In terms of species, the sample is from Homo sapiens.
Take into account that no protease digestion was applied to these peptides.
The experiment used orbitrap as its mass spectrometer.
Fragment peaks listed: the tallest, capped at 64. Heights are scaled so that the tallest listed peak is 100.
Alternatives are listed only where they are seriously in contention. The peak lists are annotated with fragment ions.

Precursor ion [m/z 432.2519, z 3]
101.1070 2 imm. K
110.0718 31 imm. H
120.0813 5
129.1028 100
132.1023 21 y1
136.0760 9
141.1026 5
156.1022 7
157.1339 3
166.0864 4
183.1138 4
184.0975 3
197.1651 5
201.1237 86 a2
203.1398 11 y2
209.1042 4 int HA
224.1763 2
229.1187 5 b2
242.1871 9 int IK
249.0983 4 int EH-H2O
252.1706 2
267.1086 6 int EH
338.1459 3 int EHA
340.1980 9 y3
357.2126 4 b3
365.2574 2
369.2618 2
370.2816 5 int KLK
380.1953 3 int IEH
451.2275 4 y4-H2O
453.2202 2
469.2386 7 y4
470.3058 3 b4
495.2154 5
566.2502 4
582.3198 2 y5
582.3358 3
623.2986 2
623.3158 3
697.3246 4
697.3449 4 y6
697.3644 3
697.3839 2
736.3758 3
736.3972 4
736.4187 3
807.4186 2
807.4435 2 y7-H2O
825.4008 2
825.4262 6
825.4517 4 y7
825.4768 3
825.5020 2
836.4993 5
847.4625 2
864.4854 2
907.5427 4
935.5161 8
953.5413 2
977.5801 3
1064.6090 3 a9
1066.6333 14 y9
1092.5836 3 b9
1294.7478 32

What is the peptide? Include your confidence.
DIKLKDIEHAL
How sure: secure

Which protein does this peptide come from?
Torsin-1A (TOR1A, O14656), residues 230 to 240.